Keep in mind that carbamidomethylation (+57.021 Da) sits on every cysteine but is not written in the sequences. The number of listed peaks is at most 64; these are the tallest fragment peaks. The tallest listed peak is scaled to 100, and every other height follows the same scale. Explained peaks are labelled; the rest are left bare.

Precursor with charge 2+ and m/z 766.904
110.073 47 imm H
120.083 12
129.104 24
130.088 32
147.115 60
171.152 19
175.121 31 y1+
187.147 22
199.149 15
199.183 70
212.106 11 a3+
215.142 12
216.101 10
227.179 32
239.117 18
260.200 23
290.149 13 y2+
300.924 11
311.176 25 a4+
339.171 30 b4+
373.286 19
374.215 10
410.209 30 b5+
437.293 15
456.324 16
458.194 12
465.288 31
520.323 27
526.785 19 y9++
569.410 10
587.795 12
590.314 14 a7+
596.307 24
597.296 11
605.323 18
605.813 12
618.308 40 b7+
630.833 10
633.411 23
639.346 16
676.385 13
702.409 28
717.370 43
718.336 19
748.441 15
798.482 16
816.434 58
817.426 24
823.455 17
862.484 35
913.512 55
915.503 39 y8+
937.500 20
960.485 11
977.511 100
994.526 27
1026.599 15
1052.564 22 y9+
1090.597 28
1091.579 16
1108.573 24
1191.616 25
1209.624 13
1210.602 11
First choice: (pyro)-QAGVAAHVVAEINDR [secure, 99%]
Calculated monoisotopic mass: 1531.7743 Da | Intensity explained: 21% | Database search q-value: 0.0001 | Protein match: Alpha-ketoacid dehydrogenase subunit beta (pdhB, A0A1D2LSI4) | Species: Brochothrix thermosphacta | Stretches of unproven order: Q1-V4, V8-N13
Probably mixed in: IITHPNFNGNTLDNDIM(ox)LIK, 3+, precursor 767.07. Ions: 147.115 = y1+, 227.179 = b2+, 260.200 = y2+, 373.286 = y3+, 465.288 = b4+, 520.323 = y4+, 633.411 = y5+, 676.385 = b6+, 748.441 = y6+, 823.455 = b7+, 862.484 = y7+, 937.500 = b8+, 977.511 = y8+, 994.526 = b9+, 1090.597 = y9+, 1108.573 = b10+, 1209.624 = b11+

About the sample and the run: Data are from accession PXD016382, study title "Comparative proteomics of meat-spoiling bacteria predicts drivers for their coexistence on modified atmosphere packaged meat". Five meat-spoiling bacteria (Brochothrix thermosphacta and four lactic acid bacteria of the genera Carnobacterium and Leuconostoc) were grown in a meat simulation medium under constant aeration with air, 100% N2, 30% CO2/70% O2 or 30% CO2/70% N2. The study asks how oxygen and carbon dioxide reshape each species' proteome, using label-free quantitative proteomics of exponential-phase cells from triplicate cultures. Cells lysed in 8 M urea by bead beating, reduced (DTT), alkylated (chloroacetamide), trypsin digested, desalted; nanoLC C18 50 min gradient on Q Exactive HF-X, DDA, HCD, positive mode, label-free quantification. Experimental condition: material: bacterial cells; medium: meat simulation medium; time: exponential growth phase. The proteins were cleaved with trypsin. Instrument: Q Exactive HF-X; fragmentation: HCD.